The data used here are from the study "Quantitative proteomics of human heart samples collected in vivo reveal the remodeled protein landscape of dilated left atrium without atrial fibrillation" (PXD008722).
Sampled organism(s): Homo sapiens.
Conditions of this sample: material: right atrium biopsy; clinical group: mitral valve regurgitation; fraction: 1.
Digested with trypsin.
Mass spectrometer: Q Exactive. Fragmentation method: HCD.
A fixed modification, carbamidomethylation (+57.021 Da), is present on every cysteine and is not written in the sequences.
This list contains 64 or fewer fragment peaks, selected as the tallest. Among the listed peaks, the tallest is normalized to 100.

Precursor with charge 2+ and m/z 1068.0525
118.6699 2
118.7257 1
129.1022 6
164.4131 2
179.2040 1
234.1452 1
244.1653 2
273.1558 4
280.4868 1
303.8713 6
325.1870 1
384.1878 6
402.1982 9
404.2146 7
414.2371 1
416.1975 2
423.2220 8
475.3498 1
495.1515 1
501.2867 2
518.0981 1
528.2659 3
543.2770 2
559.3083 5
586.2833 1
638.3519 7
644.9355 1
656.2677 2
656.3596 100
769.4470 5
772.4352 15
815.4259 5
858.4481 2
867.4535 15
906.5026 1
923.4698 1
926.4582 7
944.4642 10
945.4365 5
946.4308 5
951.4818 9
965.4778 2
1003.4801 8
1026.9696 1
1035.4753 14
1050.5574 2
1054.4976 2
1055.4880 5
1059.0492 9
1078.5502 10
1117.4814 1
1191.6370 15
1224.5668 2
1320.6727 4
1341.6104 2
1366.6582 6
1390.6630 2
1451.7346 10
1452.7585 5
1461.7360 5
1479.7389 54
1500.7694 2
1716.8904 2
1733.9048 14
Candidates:
#1 GSKEPSTKEPSTHIPPLDSK (very high, 99%)
Monoisotopic mass: 2134.0906 Da
Error: -0.1 ppm
Cleavages seen: 10 of 19
Protein: Protein phosphatase 1 regulatory subunit 1A (PPP1R1A, Q13522)
Organism: Homo sapiens
Neutral mass: 2134.090 Da
Order taken from the database: G1-K3, P5-S6, T7-K8, P10-T12, P16-D18, S19-K20
Assigned peaks:
234.1452  y2
559.3083  y5
656.3596  y6
769.4470  y7
906.5026  y8
1191.6370  y11
1320.6727  y12
1733.9048  y16
867.4535  y16++
273.1558  b3
402.1982  b4
586.2833  b6
815.4259  b8
944.4642  b9
1366.6582  b13
1479.7389  b14
951.4818  b18++
129.1022  y1-H2O
638.3519  y6-H2O
1716.8904  y16-NH3
858.4481  y16-H2O++
923.4698  y17-NH3++
384.1878  b4-H2O
926.4582  b9-H2O
1461.7360  b14-H2O
1059.0492  p-H2O++
414.2371  int(PSTK)
423.2220  int(PPLD)
543.2770  int(PSTKE)